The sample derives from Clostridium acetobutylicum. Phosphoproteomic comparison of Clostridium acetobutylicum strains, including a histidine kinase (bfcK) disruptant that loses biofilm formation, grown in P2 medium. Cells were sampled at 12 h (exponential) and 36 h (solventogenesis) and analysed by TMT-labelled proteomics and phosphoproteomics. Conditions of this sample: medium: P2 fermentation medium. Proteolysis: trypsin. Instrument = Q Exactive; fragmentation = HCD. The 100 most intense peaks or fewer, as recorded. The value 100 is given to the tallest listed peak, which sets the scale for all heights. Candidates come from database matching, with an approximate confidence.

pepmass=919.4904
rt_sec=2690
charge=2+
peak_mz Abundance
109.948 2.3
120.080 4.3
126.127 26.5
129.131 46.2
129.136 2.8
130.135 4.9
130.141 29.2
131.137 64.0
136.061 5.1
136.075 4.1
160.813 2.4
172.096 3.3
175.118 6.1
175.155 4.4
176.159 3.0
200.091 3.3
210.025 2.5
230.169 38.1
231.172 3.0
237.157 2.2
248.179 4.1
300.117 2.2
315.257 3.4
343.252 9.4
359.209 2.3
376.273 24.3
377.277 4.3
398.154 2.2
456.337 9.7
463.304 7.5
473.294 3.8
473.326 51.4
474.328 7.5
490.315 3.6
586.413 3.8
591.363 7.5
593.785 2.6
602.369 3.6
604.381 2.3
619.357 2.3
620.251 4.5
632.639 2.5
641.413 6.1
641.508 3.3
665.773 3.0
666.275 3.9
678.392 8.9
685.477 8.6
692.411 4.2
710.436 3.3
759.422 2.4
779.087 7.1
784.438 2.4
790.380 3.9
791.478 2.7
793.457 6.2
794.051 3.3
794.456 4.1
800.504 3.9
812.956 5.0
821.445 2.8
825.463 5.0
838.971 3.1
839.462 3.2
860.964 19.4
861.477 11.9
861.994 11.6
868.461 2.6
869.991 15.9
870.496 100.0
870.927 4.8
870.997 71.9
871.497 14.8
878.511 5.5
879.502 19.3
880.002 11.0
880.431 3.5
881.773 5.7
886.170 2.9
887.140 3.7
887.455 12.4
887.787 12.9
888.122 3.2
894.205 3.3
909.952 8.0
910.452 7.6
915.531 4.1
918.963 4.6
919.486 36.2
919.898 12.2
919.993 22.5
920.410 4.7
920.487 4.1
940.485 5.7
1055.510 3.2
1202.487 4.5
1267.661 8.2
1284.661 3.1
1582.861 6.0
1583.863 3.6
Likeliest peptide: (tmt)-LIGQS(ph)DDDVLPK(tmt)
Probability correct: 0.99
Mods: a TMT 6/10/11-plex tag on the N-terminus, phosphorylation on S5 and a TMT 6/10/11-plex tag on K12; Calculated monoisotopic mass: 1836.9640 Da; Mass error: +1.2 ppm; Explained intensity: 63%; Backbone bonds with an ion: 9 of 11; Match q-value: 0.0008; From protein: Methionine import ATP-binding protein MetN (metN, Q97KD5); Order taken from the database: G3-Q4, S5-D6
Labelled peaks: reporter ion at 126.13, reporter ion at 129.13, reporter ion at 129.14, reporter ion at 130.14, reporter ion at 130.14, reporter ion at 131.14, whole tag at 230.17, whole tag+i at 231.17, a1 at 315.26, b1 at 343.25, y1 at 376.27, y1+i at 377.28, b2 at 456.34, y2 at 473.33, y2+i at 474.33, y3 at 586.41, b4 at 641.41, y4 at 685.48, b5-H3PO4 at 710.44, y5 at 800.50, b6-H3PO4 at 825.46, p-H3PO4²⁺ at 870.50, p-H3PO4²⁺+i at 871.00, p-H3PO4²⁺+2i at 871.50, y6 at 915.53, p²⁺ at 919.49, p²⁺+i at 919.99, p²⁺+2i at 920.49, b7-H3PO4 at 940.49, b8-H3PO4 at 1055.51, b10-H3PO4 at 1267.66, y10-H3PO4 at 1284.66